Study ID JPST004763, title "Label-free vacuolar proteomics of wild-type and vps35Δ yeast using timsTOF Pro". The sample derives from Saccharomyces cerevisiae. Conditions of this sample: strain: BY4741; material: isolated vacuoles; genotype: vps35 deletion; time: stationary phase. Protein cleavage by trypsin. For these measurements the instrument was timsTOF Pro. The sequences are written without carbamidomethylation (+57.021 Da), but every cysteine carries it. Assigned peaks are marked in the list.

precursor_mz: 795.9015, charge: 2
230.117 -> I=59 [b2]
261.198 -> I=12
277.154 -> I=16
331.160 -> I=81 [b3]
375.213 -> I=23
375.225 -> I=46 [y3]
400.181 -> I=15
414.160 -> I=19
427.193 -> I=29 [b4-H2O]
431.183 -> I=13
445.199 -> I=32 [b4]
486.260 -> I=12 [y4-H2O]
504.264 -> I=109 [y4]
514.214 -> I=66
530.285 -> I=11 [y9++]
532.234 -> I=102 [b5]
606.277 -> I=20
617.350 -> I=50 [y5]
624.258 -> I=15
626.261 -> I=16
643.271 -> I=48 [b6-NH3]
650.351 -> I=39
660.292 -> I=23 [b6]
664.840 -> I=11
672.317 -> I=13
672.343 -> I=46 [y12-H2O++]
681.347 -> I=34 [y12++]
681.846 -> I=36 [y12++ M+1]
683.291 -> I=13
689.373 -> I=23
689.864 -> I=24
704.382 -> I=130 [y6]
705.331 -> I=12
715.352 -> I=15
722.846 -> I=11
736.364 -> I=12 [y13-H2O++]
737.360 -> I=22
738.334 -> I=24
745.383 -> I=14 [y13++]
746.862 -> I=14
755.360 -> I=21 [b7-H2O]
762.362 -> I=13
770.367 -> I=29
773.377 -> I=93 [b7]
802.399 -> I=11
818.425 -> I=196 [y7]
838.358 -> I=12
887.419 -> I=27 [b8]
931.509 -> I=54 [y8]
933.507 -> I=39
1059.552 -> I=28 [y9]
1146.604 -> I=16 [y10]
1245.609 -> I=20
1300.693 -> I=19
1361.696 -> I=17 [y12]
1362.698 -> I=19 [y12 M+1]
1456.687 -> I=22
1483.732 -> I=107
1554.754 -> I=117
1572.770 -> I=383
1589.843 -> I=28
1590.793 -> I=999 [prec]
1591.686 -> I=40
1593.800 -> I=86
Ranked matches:
  TQTNSQINSIEDIK (99%)
Theoretical neutral mass: 1589.7897 Da
Share of listed intensity explained: 63%
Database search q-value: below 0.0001
Stretches of unproven order: D12-K14